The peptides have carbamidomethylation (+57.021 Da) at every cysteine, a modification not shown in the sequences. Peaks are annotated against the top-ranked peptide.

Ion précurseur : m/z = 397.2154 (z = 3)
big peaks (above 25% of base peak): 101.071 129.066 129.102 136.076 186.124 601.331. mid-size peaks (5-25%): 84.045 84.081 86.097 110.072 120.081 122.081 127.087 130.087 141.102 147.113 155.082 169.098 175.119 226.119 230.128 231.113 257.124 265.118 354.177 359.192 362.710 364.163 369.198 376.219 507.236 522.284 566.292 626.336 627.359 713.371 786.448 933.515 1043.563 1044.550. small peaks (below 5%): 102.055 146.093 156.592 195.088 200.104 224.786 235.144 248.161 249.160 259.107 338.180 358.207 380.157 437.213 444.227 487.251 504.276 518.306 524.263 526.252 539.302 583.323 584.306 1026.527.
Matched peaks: 147.113 = y1 +K, 248.161 = y2 +T, 376.219 = y3 +Q, 504.276 = y4 +Q, 601.331 = y5 +P, 786.448 = y7 +GK, 933.515 = y8 +F, 129.066 = b2 +GA, 257.124 = b3 +Q, 129.102 = y1-H2O, 130.087 = y1-NH3, 358.207 = y3-H2O, 359.192 = y3-NH3, 487.251 = y4-NH3, 583.323 = y5-H2O, 584.306 = y5-NH3, 1043.563 = y9-H2O, 1044.550 = y9-NH3, 522.284 = y9-H2O++, 101.071 = a2, 186.124 = internal GK, 200.104 = internal AQ, 226.119 = internal PQ, 354.177 = internal PQQ, 84.045 = Q-NH3 immonium, 84.081 = K-NH3 immonium, 120.081 = F immonium
Best match: GAQFGKPQQTK (prob. 99%)
Modifications: none
Formula: C52H84N16O16
Error: -0.6 ppm
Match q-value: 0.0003
From protein: Eukaryotic translation initiation factor 4B (TIF3, P34167)
Stretches of unproven order: G1-A2, G5-K6

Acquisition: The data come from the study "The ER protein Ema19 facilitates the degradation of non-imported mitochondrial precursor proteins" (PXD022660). Organisms in this study: Chlamydomonas reinhardtii and Saccharomyces cerevisiae. Conditions of this sample: material: cell lysate; medium: full medium with 2% glucose; extract: GFP-Trap co-immunoprecipitation, on-bead tryptic digest. Enzyme used for proteolysis: trypsin. The data come from Q Exactive HF. Processing: isotope clusters collapsed and converted to charge 1; other peaks left as measured.